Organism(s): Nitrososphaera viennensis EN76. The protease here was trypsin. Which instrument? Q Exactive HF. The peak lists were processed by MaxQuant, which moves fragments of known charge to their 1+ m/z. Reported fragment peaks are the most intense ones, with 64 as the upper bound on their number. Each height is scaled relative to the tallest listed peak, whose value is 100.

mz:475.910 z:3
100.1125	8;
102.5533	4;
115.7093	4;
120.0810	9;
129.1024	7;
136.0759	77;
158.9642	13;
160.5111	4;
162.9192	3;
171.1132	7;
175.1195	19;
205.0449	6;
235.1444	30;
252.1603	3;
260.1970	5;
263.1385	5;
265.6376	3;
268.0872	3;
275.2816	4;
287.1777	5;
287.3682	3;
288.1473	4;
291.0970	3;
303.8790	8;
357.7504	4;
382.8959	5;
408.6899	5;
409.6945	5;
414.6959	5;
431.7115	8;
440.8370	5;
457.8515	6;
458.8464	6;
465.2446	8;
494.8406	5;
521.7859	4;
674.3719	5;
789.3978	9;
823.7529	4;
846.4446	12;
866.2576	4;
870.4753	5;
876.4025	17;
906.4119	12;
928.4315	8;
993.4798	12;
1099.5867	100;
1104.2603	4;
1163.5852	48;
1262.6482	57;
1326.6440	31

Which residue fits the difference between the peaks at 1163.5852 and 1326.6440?
Here the gap is 163.0588, a match for tyrosine (Y) with its residue mass of 163.0633.

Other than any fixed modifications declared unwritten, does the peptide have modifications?
Yep: oxidation on M5.

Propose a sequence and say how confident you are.
VYGLM[+15.9949]GTDELRR
Estimated confidence: 99%

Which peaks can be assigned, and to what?
136.0759	imm(Y)
175.1195	y1
235.1444	a2
263.1385	b2
287.1777	y4++
846.4446	y7
993.4798	y8
1099.5867	y10-CH4SO
1163.5852	y10
1262.6482	y11-CH4SO
1326.6440	y11

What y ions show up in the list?
y1, y4, y7, y8, y10 and y11.

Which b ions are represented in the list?
b2.

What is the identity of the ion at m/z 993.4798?
The ion observed at m/z 993.4798 is y8. It represents the last 8 residues (MGTDELRR), charge 1+.

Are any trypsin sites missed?
1, located after R11.